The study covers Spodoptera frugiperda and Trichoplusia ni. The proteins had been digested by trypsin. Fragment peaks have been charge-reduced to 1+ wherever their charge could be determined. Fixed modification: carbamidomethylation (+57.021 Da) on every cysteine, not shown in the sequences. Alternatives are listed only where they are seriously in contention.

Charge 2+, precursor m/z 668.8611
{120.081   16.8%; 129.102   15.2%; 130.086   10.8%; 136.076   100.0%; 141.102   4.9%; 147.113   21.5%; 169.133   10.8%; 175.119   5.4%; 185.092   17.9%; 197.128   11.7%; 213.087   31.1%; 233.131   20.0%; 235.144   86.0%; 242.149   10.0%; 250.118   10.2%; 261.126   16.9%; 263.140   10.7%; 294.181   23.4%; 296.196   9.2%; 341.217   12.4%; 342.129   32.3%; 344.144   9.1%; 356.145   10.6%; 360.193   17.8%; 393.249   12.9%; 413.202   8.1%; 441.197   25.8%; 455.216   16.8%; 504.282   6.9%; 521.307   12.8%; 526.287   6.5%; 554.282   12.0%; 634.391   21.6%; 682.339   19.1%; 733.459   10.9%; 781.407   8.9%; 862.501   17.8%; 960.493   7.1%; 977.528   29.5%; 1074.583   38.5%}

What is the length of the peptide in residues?
The peptide is 11 residues long.

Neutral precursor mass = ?
With 1.00728 as the proton mass, (m/z − 1.00728) × 2 = 1335.708 Da.

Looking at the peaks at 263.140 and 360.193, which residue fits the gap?
Difference 97.053, in line with proline (P) (residue mass 97.053).

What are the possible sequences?
YVPDEVLQVFK, confident, 99%

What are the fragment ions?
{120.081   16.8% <immonium F>; 129.102   15.2% <y1-H2O>; 130.086   10.8% <y1-NH3>; 136.076   100.0% <immonium Y>; 141.102   4.9% <?>; 147.113   21.5% <y1>; 169.133   10.8% <internal-VP-CO>; 175.119   5.4% <?>; 185.092   17.9% <internal-PD-CO>; 197.128   11.7% <internal-VP>; 213.087   31.1% <internal-PD>; 233.131   20.0% <?>; 235.144   86.0% <a2>; 242.149   10.0% <internal-LQ>; 250.118   10.2% <?>; 261.126   16.9% <?>; 263.140   10.7% <b2>; 294.181   23.4% <y2>; 296.196   9.2% <?>; 341.217   12.4% <internal-VLQ>; 342.129   32.3% <internal-PDE>; 344.144   9.1% <internal-DEV>; 356.145   10.6% <?>; 360.193   17.8% <b3>; 393.249   12.9% <y3>; 413.202   8.1% <?>; 441.197   25.8% <internal-VPDE>; 455.216   16.8% <?>; 504.282   6.9% <y4-NH3>; 521.307   12.8% <y4>; 526.287   6.5% <?>; 554.282   12.0% <internal-PDEVL>; 634.391   21.6% <y5>; 682.339   19.1% <internal-PDEVLQ>; 733.459   10.9% <y6>; 781.407   8.9% <?>; 862.501   17.8% <y7>; 960.493   7.1% <y8-NH3>; 977.528   29.5% <y8>; 1074.583   38.5% <y9>}